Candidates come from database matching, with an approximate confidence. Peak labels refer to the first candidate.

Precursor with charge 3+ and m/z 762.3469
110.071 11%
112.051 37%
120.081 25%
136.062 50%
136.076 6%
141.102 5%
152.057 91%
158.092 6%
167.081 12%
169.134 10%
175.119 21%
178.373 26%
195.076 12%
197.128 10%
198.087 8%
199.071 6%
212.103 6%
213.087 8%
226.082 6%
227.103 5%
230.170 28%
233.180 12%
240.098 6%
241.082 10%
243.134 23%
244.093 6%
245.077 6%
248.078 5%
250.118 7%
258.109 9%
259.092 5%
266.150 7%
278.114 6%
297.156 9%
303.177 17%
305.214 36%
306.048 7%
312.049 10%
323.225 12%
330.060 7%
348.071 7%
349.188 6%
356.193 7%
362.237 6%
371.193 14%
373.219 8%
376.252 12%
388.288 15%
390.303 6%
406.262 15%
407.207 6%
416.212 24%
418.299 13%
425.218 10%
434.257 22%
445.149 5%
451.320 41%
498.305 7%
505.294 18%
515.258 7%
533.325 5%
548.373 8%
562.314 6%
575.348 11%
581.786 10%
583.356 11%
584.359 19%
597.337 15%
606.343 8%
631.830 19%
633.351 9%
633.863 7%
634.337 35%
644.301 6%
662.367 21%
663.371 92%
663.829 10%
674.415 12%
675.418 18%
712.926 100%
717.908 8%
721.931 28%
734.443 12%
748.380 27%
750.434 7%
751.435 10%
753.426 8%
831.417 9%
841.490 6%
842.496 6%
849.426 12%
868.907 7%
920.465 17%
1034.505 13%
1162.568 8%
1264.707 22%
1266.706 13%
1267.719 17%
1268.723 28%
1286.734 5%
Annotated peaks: 434.26 -> b(1) +[TMTpro]-E, 505.29 -> b(2) +A, 634.34 -> b(3) +E, 748.38 -> b(4) +N, 849.43 -> b(5) +T, 920.47 -> b(6) +A, 1034.51 -> b(7) +N, 1162.57 -> b(8) +Q, 243.13 -> y(2)-H2O, 371.19 -> y(3)-H2O, 831.42 -> b(5)-H2O, 406.26 -> a(1), 606.34 -> a(3), 305.21 -> intact tag
First choice: [TMTpro]-EAENTANQAGNES[Phospho]PVQEL (highly likely, 90%)
Molecular formula: C84[13C]7H147N24[15N]2O40P; Calculated mass: 2284.0181 Da; Error: +0.3 ppm; Explained intensity: 17%; Backbone bonds with an ion: 8 of 17; Species: Mus musculus; Measured neutral mass: 2284.019 Da

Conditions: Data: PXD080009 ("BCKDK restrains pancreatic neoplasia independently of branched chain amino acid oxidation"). The material is from Mus musculus. Sample details: material: pancreas tissue; extract: phosphopeptide enrichment (Fe-NTA). Proteolysis was carried out with trypsin. How were the spectra acquired? On Orbitrap Fusion Lumos, using HCD.